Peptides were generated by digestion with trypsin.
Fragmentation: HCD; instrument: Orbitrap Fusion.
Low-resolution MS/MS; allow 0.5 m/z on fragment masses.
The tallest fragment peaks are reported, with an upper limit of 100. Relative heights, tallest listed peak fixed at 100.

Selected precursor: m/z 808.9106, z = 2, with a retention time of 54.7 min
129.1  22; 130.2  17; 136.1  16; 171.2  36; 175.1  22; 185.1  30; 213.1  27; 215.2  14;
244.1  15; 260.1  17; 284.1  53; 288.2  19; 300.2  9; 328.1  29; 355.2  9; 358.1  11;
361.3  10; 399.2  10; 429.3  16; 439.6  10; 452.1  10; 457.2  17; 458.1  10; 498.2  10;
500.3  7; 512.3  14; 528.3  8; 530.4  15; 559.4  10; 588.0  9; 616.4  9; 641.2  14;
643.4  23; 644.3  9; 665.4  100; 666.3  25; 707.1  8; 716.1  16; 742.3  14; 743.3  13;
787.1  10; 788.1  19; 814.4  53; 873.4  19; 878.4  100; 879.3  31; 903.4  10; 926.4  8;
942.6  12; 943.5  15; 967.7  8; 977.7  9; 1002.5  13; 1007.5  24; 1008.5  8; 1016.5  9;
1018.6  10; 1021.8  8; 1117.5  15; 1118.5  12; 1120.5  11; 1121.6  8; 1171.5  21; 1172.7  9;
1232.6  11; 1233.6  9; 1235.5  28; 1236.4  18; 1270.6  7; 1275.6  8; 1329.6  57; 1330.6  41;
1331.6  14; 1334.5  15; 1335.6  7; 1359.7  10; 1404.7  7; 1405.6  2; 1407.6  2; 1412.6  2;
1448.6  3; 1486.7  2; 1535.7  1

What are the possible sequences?
WTPDDEMVLNKLR
Reliability: near certain
Also possible: n/a

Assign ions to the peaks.
665.4 y11++ or b11++, 1329.6 y11+ or b11+, 643.4 y5+, 175.1 y1+, 288.2 y2+ or b2+, 873.4 y7+, 260.1 a2+, 716.1 y12++, 1117.5 y9+, 530.4 y4+, 512.3 y4-H2O+, 742.3 y6+, 1002.5 y8+, 1118.5 y9+ isotope, 1232.6 y10+, 399.2 y3-NH3+, 559.4 y9++, 644.3 y5+ isotope, 1233.6 y10+ isotope, 500.3 b4+, 1412.6 y12-H2O+

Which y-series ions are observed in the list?
y1, y4, y5, y6, y7, y8, y9, y10 and y12.